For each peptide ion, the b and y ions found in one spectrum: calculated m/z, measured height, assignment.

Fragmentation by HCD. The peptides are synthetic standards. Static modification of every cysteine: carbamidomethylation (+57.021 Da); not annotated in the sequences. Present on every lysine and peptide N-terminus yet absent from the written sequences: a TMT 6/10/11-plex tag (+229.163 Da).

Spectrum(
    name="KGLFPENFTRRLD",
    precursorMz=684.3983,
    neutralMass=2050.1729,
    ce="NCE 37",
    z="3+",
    mz=[134.0448, 247.1288, 280.1692, 294.2177, 322.7284, 330.6930, 379.2704, 403.2299, 404.2272, 452.8047, 461.2487, 501.3311, 559.3311, 565.8524, 574.2964, 587.4281, 622.8738, 644.4496, 647.8306, 660.3787, 696.4080, 732.8834, 746.9318, 757.5336, 807.4471, 824.9824, 921.4901, 1147.5854],
    RelativeIntensity=[30, 50, 40, 130, 260, 20, 999, 210, 130, 849, 480, 30, 30, 210, 160, 140, 290, 120, 60, 30, 80, 70, 60, 160, 50, 90, 40, 50],
    ion=["y1", "y2", "y4²⁺", "b1²⁺", "b2²⁺", "y5²⁺", "b3²⁺", "y3", "y6²⁺", "b4²⁺", "y7²⁺", "b5²⁺", "y4", "b6²⁺", "y9²⁺", "b1", "b7²⁺", "b2", "y10²⁺", "y5", "b8²⁺", "y12²⁺", "b9²⁺", "b3", "y6", "b10²⁺", "y7", "y9"]
)

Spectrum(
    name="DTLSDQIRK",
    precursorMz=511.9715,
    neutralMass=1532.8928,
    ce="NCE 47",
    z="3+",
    mz=[266.6920, 323.2341, 345.1971, 376.2757, 387.2634, 444.7769, 446.2448, 488.2929, 544.8349, 559.3289, 579.8195, 595.3588, 646.3609, 761.3879, 773.5195, 889.4465, 975.5784, 1002.5305, 1088.6625],
    RelativeIntensity=[40, 60, 809, 999, 529, 30, 989, 50, 40, 390, 30, 130, 200, 519, 30, 110, 50, 30, 10],
    ion=["y2²⁺", "y3²⁺", "b1", "y1", "y4²⁺", "y5²⁺", "b2", "y6²⁺", "y7²⁺", "b3", "b8²⁺", "y8²⁺", "b4", "b5", "y4", "b6", "y6", "b7", "y7"]
)

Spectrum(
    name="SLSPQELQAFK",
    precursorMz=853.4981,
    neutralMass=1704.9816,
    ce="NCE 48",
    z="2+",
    mz=[317.2022, 376.2757, 430.2863, 517.3184, 523.3442, 594.3813, 614.3711, 722.4398, 742.4297, 835.5239, 871.4723, 1112.6149],
    RelativeIntensity=[999, 310, 440, 420, 170, 120, 10, 30, 90, 10, 130, 20],
    ion=["b1", "y1", "b2", "b3", "y2", "y3", "b4", "y4", "b5", "y5", "b6", "b8"]
)

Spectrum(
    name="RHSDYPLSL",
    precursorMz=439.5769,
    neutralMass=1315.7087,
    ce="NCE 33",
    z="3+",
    mz=[110.0706, 132.1019, 219.1339, 305.6848, 363.1982, 386.2713, 444.7299, 493.2563, 549.7983, 593.3143, 725.3892, 888.4525],
    RelativeIntensity=[20, 320, 320, 10, 989, 20, 999, 769, 370, 80, 60, 60],
    ion=["imm. H", "y1", "y2", "b3²⁺", "b4²⁺", "b1", "b5²⁺", "b6²⁺", "b7²⁺", "b8²⁺", "b4", "b5"]
)

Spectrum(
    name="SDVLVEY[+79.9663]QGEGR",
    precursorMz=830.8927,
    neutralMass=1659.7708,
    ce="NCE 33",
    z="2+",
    mz=[175.1190, 232.1404, 317.2022, 361.1830, 418.2045, 432.2292, 531.2976, 546.2631, 644.3817, 743.4501, 789.2927, 872.4927, 918.3353, 1017.4037, 1115.5223, 1130.4878, 1229.5562, 1243.5809, 1300.6024, 1344.5831, 1429.6450, 1486.6664],
    RelativeIntensity=[529, 519, 150, 90, 120, 999, 430, 50, 569, 450, 260, 400, 190, 230, 100, 220, 350, 90, 50, 90, 110, 120],
    ion=["y1", "y2", "b1", "y3", "y4", "b2", "b3", "y5", "b4", "b5", "y6", "b6", "y7", "y8", "b7", "y9", "y10", "b8", "b9", "y11", "b10", "b11"]
)

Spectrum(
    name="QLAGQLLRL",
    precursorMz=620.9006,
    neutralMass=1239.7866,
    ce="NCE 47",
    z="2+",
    mz=[132.1019, 288.2030, 358.2288, 401.2871, 471.3128, 514.3712, 542.3500, 599.3714, 642.4297, 699.4512, 727.4300, 770.4883, 840.5141, 883.5724, 953.5981],
    RelativeIntensity=[30, 200, 999, 120, 599, 90, 539, 470, 10, 330, 719, 220, 140, 80, 60],
    ion=["y1", "y2", "b1", "y3", "b2", "y4", "b3", "b4", "y5", "y6", "b5", "y7", "b6", "y8", "b7"]
)

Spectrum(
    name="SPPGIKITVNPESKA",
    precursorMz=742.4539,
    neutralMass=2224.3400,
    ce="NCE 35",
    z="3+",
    mz=[317.2022, 380.7238, 414.2550, 447.3128, 519.8392, 534.3448, 568.3292, 576.3813, 626.9051, 663.3875, 676.4393, 681.4133, 733.4608, 760.4402, 772.9742, 846.5084, 858.0270, 874.4832, 890.0245, 906.5534, 955.0798, 973.5516, 1074.5992, 1187.6833],
    RelativeIntensity=[999, 102, 38, 115, 397, 320, 64, 320, 525, 90, 333, 77, 743, 858, 102, 141, 90, 435, 38, 282, 935, 154, 205, 115],
    ion=["b1", "y5²⁺", "b2", "y2", "b6²⁺", "y3", "b4", "b7²⁺", "b8²⁺", "y4", "b9²⁺", "b5", "b10²⁺", "y5", "y10²⁺", "b12²⁺", "y12²⁺", "y6", "b13²⁺", "y13²⁺", "y14²⁺", "y7", "y8", "y9"]
)

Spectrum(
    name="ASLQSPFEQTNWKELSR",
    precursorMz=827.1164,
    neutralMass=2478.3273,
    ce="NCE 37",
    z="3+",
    mz=[175.1190, 262.1510, 301.2073, 375.2350, 388.2393, 431.2714, 501.3234, 504.2776, 524.3110, 581.3325, 629.3820, 631.8564, 695.8857, 716.4140, 760.4069, 813.4668, 833.9412, 861.5355, 882.4675, 925.9836, 960.5352, 988.5357, 990.0128, 1046.5549, 1047.6149, 1053.0570, 1089.5778, 1090.0709, 1109.5990, 1153.1151, 1217.6364, 1262.7054, 1390.7640, 1432.7269, 1519.8066, 1763.9279],
    RelativeIntensity=[460, 160, 599, 390, 609, 70, 549, 200, 140, 100, 929, 130, 330, 999, 90, 30, 40, 130, 350, 210, 150, 80, 80, 50, 120, 100, 170, 100, 30, 230, 60, 110, 70, 20, 40, 40],
    ion=["y1", "y2", "b1", "y3", "b2", "y5²⁺", "b3", "y4", "y6²⁺", "y7²⁺", "b4", "y8²⁺", "y9²⁺", "b5", "y10²⁺", "b6", "y11²⁺", "y5", "y12²⁺", "y13²⁺", "b7", "b13²⁺", "y14²⁺", "y15²⁺", "y6", "b14²⁺", "b8", "y16²⁺", "b15²⁺", "b16²⁺", "b9", "y8", "y9", "b11", "y10", "y12"]
)

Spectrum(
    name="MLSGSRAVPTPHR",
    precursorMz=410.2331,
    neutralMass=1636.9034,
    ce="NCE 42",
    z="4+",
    mz=[156.5926, 175.1190, 205.1190, 312.1779, 361.2107, 409.2306, 431.2443, 466.7629, 467.2725, 474.2948, 510.2783, 516.2971, 561.3268, 607.3311, 618.3483, 705.3802],
    RelativeIntensity=[20, 599, 70, 290, 240, 529, 999, 509, 200, 140, 40, 330, 50, 30, 50, 50],
    ion=["y2²⁺", "y1", "y3²⁺", "y2", "b1", "y3", "b6²⁺", "b7²⁺", "y8²⁺", "b2", "y4", "b8²⁺", "b3", "y5", "b4", "b5"]
)